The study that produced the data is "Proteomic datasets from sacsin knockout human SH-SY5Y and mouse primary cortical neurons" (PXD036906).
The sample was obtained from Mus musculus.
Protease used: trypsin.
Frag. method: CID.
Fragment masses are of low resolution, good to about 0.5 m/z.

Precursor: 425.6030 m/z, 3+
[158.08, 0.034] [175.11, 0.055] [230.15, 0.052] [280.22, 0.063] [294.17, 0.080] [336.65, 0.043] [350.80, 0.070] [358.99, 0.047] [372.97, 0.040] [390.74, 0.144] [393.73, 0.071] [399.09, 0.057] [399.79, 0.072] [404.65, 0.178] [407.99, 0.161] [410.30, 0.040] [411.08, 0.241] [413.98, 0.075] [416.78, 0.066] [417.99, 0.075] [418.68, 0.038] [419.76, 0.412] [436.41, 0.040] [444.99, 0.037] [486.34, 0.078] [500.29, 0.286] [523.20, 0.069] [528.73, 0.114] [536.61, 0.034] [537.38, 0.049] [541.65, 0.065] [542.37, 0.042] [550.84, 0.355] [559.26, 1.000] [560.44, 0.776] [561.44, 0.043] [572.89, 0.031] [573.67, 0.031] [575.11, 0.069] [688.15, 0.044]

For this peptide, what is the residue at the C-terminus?
R, that is, arginine.

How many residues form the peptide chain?
Residue count: 7.

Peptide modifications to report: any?
Yes: a TMT 6/10/11-plex tag on the N-terminus and a TMT 6/10/11-plex tag on K1.

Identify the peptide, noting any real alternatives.
(tmt)-K(tmt)LNGQTR (prob. 0.99)

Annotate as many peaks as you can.
559.26 = a1, 419.76 = p-H2O³⁺, 550.84 = b6²⁺, 500.29 = b5²⁺, 407.99 = b3²⁺, 294.17 = b1²⁺, 175.11 = y1, 436.41 = b4²⁺

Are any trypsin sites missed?
Cleavage did not occur after K1; the total is 1.

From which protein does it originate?
FERM domain-containing protein 4A (Frmd4a, Q8BIE6), residues 178 to 184.